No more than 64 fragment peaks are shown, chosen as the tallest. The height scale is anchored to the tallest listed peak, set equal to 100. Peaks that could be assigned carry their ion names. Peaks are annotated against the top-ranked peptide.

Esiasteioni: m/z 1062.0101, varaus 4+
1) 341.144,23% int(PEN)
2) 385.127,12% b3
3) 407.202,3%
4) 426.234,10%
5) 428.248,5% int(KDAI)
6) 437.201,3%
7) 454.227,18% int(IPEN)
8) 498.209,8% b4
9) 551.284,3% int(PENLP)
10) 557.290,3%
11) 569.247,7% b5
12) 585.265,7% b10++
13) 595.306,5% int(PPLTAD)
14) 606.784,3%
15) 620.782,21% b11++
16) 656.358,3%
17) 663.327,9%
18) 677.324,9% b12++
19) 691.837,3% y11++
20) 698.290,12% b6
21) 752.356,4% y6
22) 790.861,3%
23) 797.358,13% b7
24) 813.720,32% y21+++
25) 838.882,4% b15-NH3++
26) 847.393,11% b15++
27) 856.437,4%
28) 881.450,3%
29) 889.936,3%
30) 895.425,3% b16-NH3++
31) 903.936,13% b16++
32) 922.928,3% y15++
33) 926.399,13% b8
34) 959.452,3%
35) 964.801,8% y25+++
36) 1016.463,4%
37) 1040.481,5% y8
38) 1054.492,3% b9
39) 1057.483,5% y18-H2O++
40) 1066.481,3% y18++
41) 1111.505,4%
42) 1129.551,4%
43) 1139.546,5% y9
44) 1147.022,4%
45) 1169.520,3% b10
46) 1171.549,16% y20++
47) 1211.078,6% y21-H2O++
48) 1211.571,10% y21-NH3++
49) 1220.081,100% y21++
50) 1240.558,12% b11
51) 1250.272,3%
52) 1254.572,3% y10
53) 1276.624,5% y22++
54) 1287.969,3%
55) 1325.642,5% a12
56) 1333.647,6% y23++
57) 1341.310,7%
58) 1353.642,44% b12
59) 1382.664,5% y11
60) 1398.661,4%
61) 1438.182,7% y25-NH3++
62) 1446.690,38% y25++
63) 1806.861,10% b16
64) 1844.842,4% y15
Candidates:
* SHC(cam)IAEVEKDAIPENLPPLTADFAEDKDVC(cam)KNYQEAK, 0.99
Molecular formula: C183H286N48O64S2
Precursor error: +1.7 ppm
Matched intensity: 86%
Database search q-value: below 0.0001
Protein match: Albumin (ALB, P02769)
Residues: 310-346
Protein's organism: Bos taurus
Residues whose order the peaks leave open: S1-C3, P13-E14, P18-L19, T20-D22, F23-D26, C30-K31, N32-K37

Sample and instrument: Organisms in this study: Homo sapiens and Mus musculus. Proteins were cut into peptides with trypsin. Instrument: Q Exactive.